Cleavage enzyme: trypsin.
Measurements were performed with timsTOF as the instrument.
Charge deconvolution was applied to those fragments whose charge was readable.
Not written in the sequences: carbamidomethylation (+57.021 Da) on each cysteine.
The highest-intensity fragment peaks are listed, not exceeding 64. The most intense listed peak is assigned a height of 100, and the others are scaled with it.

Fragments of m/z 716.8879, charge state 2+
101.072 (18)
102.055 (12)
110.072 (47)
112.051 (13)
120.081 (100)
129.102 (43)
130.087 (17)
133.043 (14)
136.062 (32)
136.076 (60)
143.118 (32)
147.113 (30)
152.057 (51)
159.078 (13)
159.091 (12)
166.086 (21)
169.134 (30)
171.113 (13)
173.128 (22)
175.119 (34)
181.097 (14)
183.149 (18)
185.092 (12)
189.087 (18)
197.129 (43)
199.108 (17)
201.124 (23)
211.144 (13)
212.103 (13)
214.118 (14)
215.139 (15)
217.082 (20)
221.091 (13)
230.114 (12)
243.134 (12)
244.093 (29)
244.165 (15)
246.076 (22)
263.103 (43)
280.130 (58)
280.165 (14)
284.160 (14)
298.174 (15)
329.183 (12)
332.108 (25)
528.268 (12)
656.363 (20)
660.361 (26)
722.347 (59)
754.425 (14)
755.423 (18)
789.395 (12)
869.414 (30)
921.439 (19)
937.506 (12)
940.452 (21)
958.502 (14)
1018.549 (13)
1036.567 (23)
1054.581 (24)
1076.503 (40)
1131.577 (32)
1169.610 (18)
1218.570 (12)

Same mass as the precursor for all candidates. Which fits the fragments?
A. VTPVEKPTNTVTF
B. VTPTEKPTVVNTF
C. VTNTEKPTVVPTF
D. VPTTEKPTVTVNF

VPTTEKPTVTVNF (D). Count the b and y ions that match: 3 for A, 5 for B, 2 for C and 7 for D.

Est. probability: 0.99
Ions assigned: 166.086 y1, 280.130 y2, 197.129 b2, 298.174 b3, 528.268 b5, 656.363 b6, 1054.581 b10, 263.103 y2-NH3, 280.165 b3-H2O, 1036.567 b10-H2O, 169.134 a2, 102.055 immonium E, 120.081 immonium F